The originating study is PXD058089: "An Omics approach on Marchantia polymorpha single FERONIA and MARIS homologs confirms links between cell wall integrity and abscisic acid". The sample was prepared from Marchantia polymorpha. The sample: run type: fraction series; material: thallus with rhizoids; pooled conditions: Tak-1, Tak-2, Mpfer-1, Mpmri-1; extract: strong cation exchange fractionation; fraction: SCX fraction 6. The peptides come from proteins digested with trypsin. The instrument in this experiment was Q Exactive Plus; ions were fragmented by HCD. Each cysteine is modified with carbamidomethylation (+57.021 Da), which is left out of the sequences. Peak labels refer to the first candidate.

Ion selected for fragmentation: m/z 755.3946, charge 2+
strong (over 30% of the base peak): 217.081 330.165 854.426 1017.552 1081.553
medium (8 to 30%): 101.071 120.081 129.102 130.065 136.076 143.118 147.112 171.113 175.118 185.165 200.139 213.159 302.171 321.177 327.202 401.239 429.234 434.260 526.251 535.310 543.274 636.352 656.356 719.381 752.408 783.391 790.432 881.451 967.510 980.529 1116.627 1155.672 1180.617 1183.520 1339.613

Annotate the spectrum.
129.10 (y1-H2O+), 147.11 (y1+), 185.17 (internal LV-CO), 213.16 (internal LV), 217.08 (b2+), 302.17 (a3+), 321.18 (y3+), 327.20 (internal LVN), 330.17 (b3+), 401.24 (a4+), 429.23 (b4+), 434.26 (y4+), 526.25 (b5-NH3+), 535.31 (y5+), 543.27 (b5+), 636.35 (y6+), 656.36 (b6+), 783.39 (y7+), 790.43 (y8-CH4SO+), 854.43 (y8+), 967.51 (y9+), 1017.55 (y10-CH4SO+), 1081.55 (y10+), 1116.63 (y11-CH4SO+), 1180.62 (y11+)

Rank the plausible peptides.
  TDLVNIAM[+15.9949]TTLSSK | 99%

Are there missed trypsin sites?
None.

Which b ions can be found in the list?
b2, b3, b4, b5 and b6.

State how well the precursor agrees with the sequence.
The error is -0.6 ppm relative to the theoretical m/z of 755.3951.

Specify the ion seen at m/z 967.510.
The peak at m/z 967.510 is y9+: the last 9 residues (IAMTTLSSK), charge 1+.